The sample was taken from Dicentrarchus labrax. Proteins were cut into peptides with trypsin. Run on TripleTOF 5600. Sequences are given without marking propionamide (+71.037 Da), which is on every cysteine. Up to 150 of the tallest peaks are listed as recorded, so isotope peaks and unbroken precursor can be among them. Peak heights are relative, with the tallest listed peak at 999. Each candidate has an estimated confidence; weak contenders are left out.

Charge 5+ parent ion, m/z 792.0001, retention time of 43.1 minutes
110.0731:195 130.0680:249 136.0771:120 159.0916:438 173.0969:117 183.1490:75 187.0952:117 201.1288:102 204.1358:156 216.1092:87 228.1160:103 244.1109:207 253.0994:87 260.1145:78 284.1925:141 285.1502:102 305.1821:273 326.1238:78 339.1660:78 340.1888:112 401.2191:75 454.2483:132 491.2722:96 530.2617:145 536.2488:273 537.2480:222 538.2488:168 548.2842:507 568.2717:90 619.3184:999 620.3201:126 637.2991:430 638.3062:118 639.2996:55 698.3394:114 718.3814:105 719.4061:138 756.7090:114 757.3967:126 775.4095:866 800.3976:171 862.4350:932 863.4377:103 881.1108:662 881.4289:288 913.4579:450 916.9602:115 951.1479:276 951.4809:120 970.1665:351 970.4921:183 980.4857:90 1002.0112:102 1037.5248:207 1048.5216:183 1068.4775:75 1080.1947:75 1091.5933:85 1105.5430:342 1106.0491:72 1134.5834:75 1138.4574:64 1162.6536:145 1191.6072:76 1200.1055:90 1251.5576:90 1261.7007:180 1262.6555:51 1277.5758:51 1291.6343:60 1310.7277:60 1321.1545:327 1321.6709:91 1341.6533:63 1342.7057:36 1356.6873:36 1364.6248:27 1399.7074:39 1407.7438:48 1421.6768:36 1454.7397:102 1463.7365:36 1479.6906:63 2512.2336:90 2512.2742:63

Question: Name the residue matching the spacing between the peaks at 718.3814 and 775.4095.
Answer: The gap equals 57.0281 and corresponds to glycine (G), which has a residue mass of 57.0215.

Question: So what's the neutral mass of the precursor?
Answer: In daltons, 3954.964, from (m/z − 1.00728) × 5.

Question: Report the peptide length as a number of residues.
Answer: 38 residues long.

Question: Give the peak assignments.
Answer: [(619.3184, "y6"), (862.4350, "y9"), (775.4095, "y8"), (881.1108, "b25^3"), (548.2842, "y5"), (913.4579, "b26^3"), (159.0916, "immonium W"), (970.1665, "b28^3"), (1105.5430, "y11"), (1321.1545, "b25^2"), (951.1479, "b27^3"), (305.1821, "y3"), (1037.5248, "b20^2"), (110.0731, "immonium H"), (1048.5216, "y10"), (1261.7007, "b12"), (800.3976, "b23^3"), (204.1358, "y2"), (530.2617, "y5-H2O"), (1162.6536, "b11"), (284.1925, "b3"), (719.4061, "b7"), (454.2483, "internal PIGW"), (620.3201, "y6+i"), (757.3967, "b14^2"), (951.4809, "b27^3+i"), (916.9602, "b17^2"), (756.7090, "b22^3"), (340.1888, "internal IEP"), (718.3814, "y7"), (863.4377, "y9+i"), (1454.7397, "b28^2"), (1002.0112, "b19^2"), (1200.1055, "b23^2"), (1091.5933, "b10"), (1134.5834, "b22^2"), (1080.1947, "b31^3"), (2512.2742, "b24")]

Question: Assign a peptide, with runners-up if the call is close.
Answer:
#1 IGLLQGHQMLAVHDGFDGLAHGMIEPIGWSGVAGWTGK (prob. 99%)

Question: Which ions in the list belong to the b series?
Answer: b3, b7, b10, b11, b12, b14, b17, b19, b20, b22, b23, b24, b25, b26, b27, b28 and b31.

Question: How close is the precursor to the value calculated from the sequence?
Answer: The calculated m/z is 792.0005, so the error is -0.5 ppm.